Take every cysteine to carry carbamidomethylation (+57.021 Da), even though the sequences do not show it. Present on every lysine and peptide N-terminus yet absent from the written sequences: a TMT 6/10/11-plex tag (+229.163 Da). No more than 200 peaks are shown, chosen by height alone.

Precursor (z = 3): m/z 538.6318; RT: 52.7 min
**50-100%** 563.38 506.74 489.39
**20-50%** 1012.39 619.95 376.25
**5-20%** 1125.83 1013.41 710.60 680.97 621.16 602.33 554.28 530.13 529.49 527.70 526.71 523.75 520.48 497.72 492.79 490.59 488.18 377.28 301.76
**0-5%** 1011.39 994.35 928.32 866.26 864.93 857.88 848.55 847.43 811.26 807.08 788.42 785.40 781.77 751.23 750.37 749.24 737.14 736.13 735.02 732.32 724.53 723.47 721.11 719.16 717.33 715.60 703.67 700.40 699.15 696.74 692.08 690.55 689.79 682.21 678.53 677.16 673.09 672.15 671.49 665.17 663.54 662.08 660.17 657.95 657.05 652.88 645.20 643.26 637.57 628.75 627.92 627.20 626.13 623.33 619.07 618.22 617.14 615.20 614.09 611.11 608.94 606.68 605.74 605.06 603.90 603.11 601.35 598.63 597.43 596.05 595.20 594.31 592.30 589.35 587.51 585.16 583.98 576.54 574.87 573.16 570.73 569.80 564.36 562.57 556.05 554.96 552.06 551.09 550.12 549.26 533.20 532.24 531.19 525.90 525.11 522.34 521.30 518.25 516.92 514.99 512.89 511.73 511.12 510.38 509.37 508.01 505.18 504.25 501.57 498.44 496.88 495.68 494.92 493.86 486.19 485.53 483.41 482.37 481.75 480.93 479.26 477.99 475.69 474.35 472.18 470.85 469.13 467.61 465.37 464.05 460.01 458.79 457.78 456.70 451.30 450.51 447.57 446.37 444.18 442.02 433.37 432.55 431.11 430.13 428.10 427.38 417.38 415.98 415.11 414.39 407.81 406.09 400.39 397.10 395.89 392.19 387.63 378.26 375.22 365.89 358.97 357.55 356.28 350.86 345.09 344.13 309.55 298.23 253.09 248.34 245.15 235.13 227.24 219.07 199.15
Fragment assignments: y2 489.39; b6(2+) 506.74; b7(2+) 563.38; b8(2+) 619.95; y1 or b4(2+) 376.25; y2 13C 490.59
Best hit: QM(ox)MDFINLK
Certainty: leaning

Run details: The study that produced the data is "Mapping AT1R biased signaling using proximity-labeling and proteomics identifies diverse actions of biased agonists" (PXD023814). Taxon: Homo sapiens. The sample: material: cells (streptavidin-enriched proximity-labeled proteins); genotype: doxycycline-inducible AT1R-APEX overexpression; extract: biotin-streptavidin enrichment; method: TMT multiplexed labeling, Orbitrap. The digestion used trypsin. Fragmentation = CID. Fragments were measured at unit resolution, so match them within 0.5 m/z.